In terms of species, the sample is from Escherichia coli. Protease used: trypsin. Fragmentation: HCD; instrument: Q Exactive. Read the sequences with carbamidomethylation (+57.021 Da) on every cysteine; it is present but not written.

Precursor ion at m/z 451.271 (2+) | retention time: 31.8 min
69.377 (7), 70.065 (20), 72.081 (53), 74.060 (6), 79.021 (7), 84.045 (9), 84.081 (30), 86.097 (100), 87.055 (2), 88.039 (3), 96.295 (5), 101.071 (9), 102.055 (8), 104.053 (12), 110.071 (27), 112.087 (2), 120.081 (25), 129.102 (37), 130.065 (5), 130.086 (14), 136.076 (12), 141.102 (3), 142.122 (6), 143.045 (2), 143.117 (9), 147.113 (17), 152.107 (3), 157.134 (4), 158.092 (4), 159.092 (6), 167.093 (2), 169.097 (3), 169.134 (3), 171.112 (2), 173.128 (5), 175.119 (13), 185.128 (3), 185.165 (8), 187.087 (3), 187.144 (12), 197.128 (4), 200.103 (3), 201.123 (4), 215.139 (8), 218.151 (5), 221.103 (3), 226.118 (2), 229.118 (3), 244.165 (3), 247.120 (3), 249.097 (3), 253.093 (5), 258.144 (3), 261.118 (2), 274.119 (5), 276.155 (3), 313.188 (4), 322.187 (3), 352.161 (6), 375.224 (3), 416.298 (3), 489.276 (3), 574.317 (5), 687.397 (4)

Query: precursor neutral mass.
With 1.00728 as the proton mass, (m/z − 1.00728) × 2 = 900.527 Da.

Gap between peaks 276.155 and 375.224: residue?
It works out to 99.069, which fits valine (V) (residue mass 99.068).

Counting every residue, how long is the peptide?
8 residues long.

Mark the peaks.
147.113 → y1
276.155 → y2
375.224 → y3
574.317 → y5
687.397 → y6
215.139 → b2
129.102 → y1-H2O
130.086 → y1-NH3
258.144 → y2-H2O
197.128 → b2-H2O
187.144 → a2
313.188 → int LAQ
72.081 → V immonium
74.060 → T immonium
84.045 → E-H2O immonium
84.081 → K-NH3 immonium
86.097 → L/I immonium
101.071 → Q immonium
102.055 → E immonium

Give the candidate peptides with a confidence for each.
LTLAQVEK
Confidence in the match: 99%
Close rivals: nothing close

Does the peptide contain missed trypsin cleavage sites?
There are none.

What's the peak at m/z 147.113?
Peak at m/z 147.113, assigned y1: the last residue (K), charge 1+.

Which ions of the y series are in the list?
y1, y2, y3, y5 and y6.